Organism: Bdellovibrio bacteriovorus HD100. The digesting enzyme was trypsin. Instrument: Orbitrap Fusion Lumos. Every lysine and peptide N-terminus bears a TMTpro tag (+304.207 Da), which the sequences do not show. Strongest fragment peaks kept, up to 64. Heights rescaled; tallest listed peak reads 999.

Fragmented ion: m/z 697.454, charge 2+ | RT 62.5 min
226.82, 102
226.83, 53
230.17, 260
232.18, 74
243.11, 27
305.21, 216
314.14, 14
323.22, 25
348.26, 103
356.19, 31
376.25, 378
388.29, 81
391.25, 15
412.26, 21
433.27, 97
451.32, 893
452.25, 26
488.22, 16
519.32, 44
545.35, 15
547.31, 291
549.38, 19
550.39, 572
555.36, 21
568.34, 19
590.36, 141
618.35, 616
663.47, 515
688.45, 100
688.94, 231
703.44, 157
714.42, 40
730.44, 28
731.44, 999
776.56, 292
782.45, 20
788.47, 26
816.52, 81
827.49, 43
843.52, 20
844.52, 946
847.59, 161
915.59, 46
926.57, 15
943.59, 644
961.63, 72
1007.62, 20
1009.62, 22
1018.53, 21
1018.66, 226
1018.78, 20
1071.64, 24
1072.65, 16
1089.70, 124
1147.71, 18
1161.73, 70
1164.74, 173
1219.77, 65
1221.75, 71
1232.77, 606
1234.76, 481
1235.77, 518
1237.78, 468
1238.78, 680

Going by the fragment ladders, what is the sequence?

The 2+ precursor ion, m/z 697.454, has neutral mass 1392.893 Da.

Reading the y ions from the C-terminus, with water plus a proton (19.018) as the start:
y1 451.32: +432.30 = K(+304.21)
y2 550.39: +99.07 = V
y3 663.47: +113.08 = L/I
y4 776.56: +113.09 = L/I
y5 847.59: +71.03 = A
y6 961.63: +114.04 = N
y7 1018.66: +57.03 = G
Last y ion to whole peptide (MH+): 375.24 = A with the terminal +304.21

b series, read from the N-terminus, starting from a proton (1.007):
b1 376.25: +375.24 = A with the terminal +304.21
b2 433.27: +57.02 = G
b3 547.31: +114.04 = N
b4 618.35: +71.04 = A
b5 731.44: +113.09 = L/I
b6 844.52: +113.08 = L/I
b7 943.59: +99.07 = V
Step from the last b ion to MH+ less water: 432.30 = K(+304.21)

Sequence matched: AGNALLVK (theoretical mass 1392.895 Da). Telling L from I takes more than these masses.

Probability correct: 0.99
Marked peaks: {"243.11": "internal GNA", "305.21": "tag ion", "348.26": "a1+", "356.19": "internal GNAL", "376.25": "b1+", "412.26": "internal NALL", "433.27": "b2+", "451.32": "y1+", "519.32": "a3+", "547.31": "b3+", "550.39": "y2+", "590.36": "a4+", "618.35": "b4+", "663.47": "y3+", "688.45": "prec-H2O++", "688.94": "prec-NH3++", "703.44": "a5+", "731.44": "b5+", "776.56": "y4+", "816.52": "a6+", "827.49": "b6-NH3+", "844.52": "b6+", "847.59": "y5+", "915.59": "a7+", "926.57": "b7-NH3+", "943.59": "b7+", "961.63": "y6+", "1018.66": "y7+"}